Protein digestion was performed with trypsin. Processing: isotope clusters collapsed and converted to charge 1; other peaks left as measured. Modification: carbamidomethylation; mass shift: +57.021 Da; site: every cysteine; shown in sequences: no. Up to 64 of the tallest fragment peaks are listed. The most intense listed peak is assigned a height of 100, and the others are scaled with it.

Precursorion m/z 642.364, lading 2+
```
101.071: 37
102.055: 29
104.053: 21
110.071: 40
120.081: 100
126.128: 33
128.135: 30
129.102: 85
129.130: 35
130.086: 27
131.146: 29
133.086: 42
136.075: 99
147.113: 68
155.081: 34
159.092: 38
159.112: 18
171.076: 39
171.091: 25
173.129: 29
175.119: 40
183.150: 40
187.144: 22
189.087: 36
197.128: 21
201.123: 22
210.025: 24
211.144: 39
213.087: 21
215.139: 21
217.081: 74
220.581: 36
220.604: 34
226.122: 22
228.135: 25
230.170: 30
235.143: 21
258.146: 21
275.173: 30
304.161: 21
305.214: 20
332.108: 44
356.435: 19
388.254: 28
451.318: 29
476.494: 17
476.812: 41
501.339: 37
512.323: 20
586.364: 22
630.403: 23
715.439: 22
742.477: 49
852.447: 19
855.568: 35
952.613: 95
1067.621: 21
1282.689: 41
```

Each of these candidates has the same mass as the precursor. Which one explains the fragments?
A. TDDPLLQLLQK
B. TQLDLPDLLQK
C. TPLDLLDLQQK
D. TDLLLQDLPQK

Answer: A
b and y ions matched: 10 for A, 4 for B, 2 for C and 3 for D.

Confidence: very high
Marked peaks:
147.113  y1
275.173  y2
388.254  y3
501.339  y4
742.477  y6
855.568  y7
952.613  y8
476.812  y8++
217.081  b2
332.108  b3
129.102  y1-H2O
130.086  y1-NH3
258.146  y2-NH3
189.087  a2
101.071  immonium Q